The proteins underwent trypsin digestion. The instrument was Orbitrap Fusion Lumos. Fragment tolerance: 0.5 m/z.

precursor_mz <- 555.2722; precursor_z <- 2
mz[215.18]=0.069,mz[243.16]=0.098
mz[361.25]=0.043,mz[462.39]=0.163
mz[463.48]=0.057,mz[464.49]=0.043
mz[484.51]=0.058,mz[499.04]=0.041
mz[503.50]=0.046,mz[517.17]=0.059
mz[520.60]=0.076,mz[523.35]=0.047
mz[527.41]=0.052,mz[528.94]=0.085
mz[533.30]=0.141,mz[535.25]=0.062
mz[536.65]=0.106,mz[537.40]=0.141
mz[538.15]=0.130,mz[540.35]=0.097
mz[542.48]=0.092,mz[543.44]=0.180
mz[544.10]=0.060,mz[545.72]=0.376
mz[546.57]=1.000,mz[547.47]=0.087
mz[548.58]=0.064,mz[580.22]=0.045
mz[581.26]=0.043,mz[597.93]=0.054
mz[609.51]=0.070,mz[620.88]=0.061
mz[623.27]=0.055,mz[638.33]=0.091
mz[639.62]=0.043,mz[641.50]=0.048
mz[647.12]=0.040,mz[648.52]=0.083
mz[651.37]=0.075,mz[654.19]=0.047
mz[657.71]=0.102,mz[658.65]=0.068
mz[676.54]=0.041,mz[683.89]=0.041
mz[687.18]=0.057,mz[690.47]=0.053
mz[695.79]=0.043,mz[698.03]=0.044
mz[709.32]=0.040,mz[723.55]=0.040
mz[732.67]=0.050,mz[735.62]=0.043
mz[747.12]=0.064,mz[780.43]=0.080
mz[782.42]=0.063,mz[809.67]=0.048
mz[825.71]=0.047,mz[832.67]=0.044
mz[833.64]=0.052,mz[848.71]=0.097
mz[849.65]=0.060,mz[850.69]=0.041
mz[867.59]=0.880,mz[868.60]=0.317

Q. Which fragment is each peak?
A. y2 (361.25), y3 (462.39), y4 (609.51), y5 (723.55), y6 (780.43), y7 (867.59), b2 (243.16), b6 (648.52), precursor-H2O^2 (546.57), y3 M+1 (463.48), y7 M+1 (868.60)

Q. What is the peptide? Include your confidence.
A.
#1 IESGNFTWR (high, 99%)

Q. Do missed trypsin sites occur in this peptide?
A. None.

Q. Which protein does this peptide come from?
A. argininosuccinate lyase (SELMODRAFT_132338, D8T5F5), residues 84 to 92; number of other genes with the same peptide: 1.

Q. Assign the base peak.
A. The peak at m/z 546.57 is assigned to precursor-H2O^2, which represents the whole peptide after loss of water.